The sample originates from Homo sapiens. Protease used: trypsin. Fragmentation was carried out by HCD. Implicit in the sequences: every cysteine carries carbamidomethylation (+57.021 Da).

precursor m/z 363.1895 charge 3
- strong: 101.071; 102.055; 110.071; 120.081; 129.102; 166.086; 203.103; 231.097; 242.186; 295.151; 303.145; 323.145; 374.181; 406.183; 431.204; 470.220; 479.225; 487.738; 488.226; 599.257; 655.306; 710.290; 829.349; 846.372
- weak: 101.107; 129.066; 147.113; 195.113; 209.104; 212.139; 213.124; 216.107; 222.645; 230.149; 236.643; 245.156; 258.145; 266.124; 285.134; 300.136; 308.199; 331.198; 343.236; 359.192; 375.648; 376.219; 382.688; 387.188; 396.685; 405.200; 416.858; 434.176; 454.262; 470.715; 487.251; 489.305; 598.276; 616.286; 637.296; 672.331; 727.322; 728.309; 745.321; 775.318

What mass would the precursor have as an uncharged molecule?
A neutral mass of 1086.547 Da follows from (m/z − 1.00728) × 3.

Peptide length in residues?
It contains 10 residues.

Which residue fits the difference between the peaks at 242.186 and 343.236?
With a residue mass of 101.048, threonine (T) matches the gap of 101.050.

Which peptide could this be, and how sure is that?
LKTEQGGAHF
Probability: 99%

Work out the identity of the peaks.
immonium Q at 101.071, immonium K at 101.107, immonium E at 102.055, immonium H at 110.071, immonium F at 120.081, internal GA at 129.066, y1+ at 166.086, internal TE-CO at 203.103, internal AH at 209.104, internal KT-H2O at 212.139, y4++ at 216.107, internal KT at 230.149, internal TE at 231.097, b4++ at 236.643, b2+ at 242.186, internal GAH at 266.124, y2-H2O+ at 285.134, y6-NH3++ at 300.136, y2+ at 303.145, internal GGAH at 323.145, b3+ at 343.236, internal KTE at 359.192, y3+ at 374.181, y4+ at 431.204, b4-H2O+ at 454.262, y9-NH3++ at 479.225, internal KTEQ at 487.251, y9++ at 487.738, y5+ at 488.226, y6-NH3+ at 599.257, y6+ at 616.286, y7-H2O+ at 727.322, y7-NH3+ at 728.309, y7+ at 745.321, y8-NH3+ at 829.349, y8+ at 846.372

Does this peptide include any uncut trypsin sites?
n = 1; after K2.

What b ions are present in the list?
b2, b3 and b4.